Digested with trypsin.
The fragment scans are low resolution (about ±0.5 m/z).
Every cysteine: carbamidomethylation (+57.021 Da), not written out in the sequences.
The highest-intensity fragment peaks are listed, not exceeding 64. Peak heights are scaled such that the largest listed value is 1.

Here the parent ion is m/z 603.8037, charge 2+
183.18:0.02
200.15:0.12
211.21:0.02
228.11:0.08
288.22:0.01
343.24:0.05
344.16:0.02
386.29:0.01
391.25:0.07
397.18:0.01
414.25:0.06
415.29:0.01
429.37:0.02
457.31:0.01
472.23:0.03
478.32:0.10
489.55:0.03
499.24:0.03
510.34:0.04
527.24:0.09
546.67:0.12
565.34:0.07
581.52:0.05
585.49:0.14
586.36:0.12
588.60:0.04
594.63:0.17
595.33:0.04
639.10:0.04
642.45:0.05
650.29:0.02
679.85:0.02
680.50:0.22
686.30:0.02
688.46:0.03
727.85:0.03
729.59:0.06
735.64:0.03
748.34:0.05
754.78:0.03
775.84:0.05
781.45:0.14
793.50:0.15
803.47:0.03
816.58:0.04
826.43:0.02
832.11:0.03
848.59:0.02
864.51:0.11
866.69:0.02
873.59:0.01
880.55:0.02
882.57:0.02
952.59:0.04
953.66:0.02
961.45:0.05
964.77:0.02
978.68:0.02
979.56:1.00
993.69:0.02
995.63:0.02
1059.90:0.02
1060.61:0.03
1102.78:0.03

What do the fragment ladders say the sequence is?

The uncharged mass of the precursor at m/z 603.8037 (2+) is 1205.593 Da.

y-ion series, C-terminus onward, starting at 19.018 (water plus a proton):
y ion 391.25: +372.23 = maybe W + W
y ion 478.32: +87.07 = S
y ion 565.34: +87.02 = S
y ion 680.50: +115.16 = D
y ion 793.50: +113.00 = L/I
y ion 864.51: +71.01 = A
y ion 979.56: +115.05 = D
From the final y ion to the whole peptide (MH+): 227.04 = maybe A + R, or K/Q + V, or L/I + N; order not shown

The b series goes from the N-terminus, and its starting value is a proton (1.007):
b2 228.11: +227.10 = maybe A + R, or K/Q + V, or L/I + N; order not shown
b3 343.24: +115.13 = D
b4 414.25: +71.01 = A
b5 527.24: +112.99 = L/I
b6 642.45: +115.21 = D
b8 816.58: +174.13 = maybe S + S
b10 1060.61: +244.03 = maybe D + E, or F + P, or L/I + M, or M(+15.99) + P; order not shown
What remains between the final b ion and the whole peptide (MH+, less water)? 127.98 = K/Q

Result: [227.10 Da]DALDSS[244.03 Da](K/Q), incomplete where a mass is shown. Any L could be I.

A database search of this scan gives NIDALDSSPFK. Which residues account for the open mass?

Gap 227.10 -> NI (227.127)
Gap 244.03 -> PF (244.121)
The whole peptide comes to 1205.593 Da, against 1205.593 measured.

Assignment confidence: secure, 99%
Peaks accounted for:
y3+: 391.25
y4+: 478.32
y5+: 565.34
y6+: 680.50
y7+: 793.50
y8+: 864.51
y9+: 979.56
y10++: 546.67
b2+: 228.11
b3+: 343.24
b4+: 414.25
b5+: 527.24
b6+: 642.45
b8+: 816.58
b10+: 1060.61
y9-H2O+: 961.45
b2-NH3+: 211.21
b4-NH3+: 397.18
b5-NH3+: 510.34
a2+: 200.15
parent-H2O++: 594.63
b4+ iso1: 415.29